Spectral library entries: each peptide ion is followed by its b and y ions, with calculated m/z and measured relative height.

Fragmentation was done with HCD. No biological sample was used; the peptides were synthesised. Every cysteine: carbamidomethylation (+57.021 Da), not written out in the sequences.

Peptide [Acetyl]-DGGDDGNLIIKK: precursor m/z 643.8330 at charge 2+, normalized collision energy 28
pico 147.113 intens. 25 "y(1)+" | pico 215.066 intens. 23 "b(2)+" | pico 272.088 intens. 10 "b(3)+" | pico 275.208 intens. 49 "y(2)+" | pico 387.115 intens. 3 "b(4)+" | pico 388.292 intens. 39 "y(3)+" | pico 393.266 intens. 10 "y(7)++" | pico 450.779 intens. 22 "y(8)++" |
pico 501.376 intens. 22 "y(4)+" | pico 502.142 intens. 3 "b(5)+" | pico 508.293 intens. 13 "y(9)++" | pico 536.803 intens. 18 "y(10)++" | pico 559.163 intens. 4 "b(6)+" | pico 565.314 intens. 100 "y(11)++" | pico 614.460 intens. 9 "y(5)+" | pico 673.206 intens. 9 "b(7)+" |
pico 728.503 intens. 5 "y(6)+" | pico 785.524 intens. 29 "y(7)+" | pico 786.290 intens. 37 "b(8)+" | pico 899.374 intens. 5 "b(9)+" | pico 900.551 intens. 19 "y(8)+" | pico 1015.578 intens. 12 "y(9)+" | pico 1072.600 intens. 4 "y(10)+" | pico 1129.621 intens. 6 "y(11)+"

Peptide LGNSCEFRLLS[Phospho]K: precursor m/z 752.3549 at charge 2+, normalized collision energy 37
pico 147.113 intens. 100 "y(1)+" | pico 171.113 intens. 99 "b(2)+" | pico 285.156 intens. 66 "b(3)+" | pico 314.111 intens. 58 "y(2)+" | pico 372.188 intens. 41 "b(4)+" | pico 964.431 intens. 97 "b(8)+" | pico 1077.515 intens. 61 "b(9)+"

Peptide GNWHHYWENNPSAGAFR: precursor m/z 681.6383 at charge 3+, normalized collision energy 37
pico 172.072 intens. 4 "b(2)+" | pico 175.119 intens. 34 "y(1)+" | pico 322.187 intens. 5 "y(2)+" | pico 353.188 intens. 16 "y(7)++" | pico 450.246 intens. 31 "y(4)+" | pico 491.209 intens. 5 "b(7)++" | pico 495.210 intens. 12 "b(4)+" | pico 521.283 intens. 45 "y(5)+" |
pico 555.731 intens. 8 "b(8)++" | pico 608.315 intens. 59 "y(6)+" | pico 632.269 intens. 24 "b(5)+" | pico 705.368 intens. 100 "y(7)+" | pico 795.332 intens. 23 "b(6)+" | pico 819.411 intens. 11 "y(8)+" | pico 933.454 intens. 13 "y(9)+" | pico 981.411 intens. 6 "b(7)+" |
pico 1062.496 intens. 4 "y(10)+"

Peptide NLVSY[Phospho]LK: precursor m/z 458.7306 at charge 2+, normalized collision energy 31
pico 147.113 intens. 14 "y(1)+" | pico 228.134 intens. 27 "b(2)+" | pico 260.197 intens. 15 "y(2)+" | pico 327.203 intens. 9 "b(3)+" | pico 503.227 intens. 15 "y(3)+" | pico 590.259 intens. 76 "y(4)+" | pico 689.327 intens. 100 "y(5)+" | pico 802.411 intens. 6 "y(6)+"